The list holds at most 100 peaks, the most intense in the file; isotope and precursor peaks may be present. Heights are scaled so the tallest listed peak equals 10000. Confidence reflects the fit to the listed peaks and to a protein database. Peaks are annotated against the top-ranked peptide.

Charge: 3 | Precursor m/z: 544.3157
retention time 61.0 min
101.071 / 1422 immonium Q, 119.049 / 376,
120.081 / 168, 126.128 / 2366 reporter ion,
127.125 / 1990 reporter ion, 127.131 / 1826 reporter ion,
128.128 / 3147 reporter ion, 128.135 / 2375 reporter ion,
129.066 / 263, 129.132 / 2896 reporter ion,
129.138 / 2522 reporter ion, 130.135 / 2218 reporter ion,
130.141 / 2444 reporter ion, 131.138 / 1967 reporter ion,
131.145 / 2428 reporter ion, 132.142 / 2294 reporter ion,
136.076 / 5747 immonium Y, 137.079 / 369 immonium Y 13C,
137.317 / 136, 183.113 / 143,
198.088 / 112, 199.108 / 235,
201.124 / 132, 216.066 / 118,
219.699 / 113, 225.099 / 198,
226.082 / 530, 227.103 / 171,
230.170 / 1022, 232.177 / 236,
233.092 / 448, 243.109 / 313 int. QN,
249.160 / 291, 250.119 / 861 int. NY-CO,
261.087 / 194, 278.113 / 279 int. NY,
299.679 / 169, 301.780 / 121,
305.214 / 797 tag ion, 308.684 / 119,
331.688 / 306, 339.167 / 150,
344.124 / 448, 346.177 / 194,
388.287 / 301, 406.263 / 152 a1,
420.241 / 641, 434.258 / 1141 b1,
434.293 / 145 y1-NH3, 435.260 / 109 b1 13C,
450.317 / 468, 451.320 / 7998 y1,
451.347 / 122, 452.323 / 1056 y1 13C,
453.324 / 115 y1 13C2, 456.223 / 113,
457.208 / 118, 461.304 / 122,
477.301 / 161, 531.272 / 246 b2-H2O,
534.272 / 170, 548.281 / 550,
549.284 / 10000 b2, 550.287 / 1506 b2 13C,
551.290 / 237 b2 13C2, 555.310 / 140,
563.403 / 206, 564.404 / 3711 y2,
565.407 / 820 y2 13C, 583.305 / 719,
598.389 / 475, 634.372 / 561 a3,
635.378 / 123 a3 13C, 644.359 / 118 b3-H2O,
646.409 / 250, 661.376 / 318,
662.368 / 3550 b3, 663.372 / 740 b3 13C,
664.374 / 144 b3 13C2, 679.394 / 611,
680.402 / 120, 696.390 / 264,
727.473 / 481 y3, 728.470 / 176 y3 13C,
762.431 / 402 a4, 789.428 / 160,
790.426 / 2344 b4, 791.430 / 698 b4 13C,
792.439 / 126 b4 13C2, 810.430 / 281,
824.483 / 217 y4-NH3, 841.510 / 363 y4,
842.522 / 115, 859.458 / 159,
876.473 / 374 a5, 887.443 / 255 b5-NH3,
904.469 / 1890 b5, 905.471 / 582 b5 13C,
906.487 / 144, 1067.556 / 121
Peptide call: [TMTpro]-EDLQNYIK[TMTpro], 99%
Formula: C61[13C]14H121N13[15N]4O22 | Precursor mass error: +1.8 ppm | Share of listed intensity explained: 86% | Cleavages seen: 7 of 7 | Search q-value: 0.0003 | Measured neutral mass: 1629.925 Da

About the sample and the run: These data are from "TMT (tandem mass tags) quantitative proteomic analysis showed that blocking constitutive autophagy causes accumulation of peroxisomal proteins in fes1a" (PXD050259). The analysed material came from Arabidopsis thaliana. Conditions of this sample: material: seedlings; medium: MS solid medium. Protein cleavage by trypsin. The peptide ions were fragmented by HCD; the mass spectrometer was Q Exactive HF.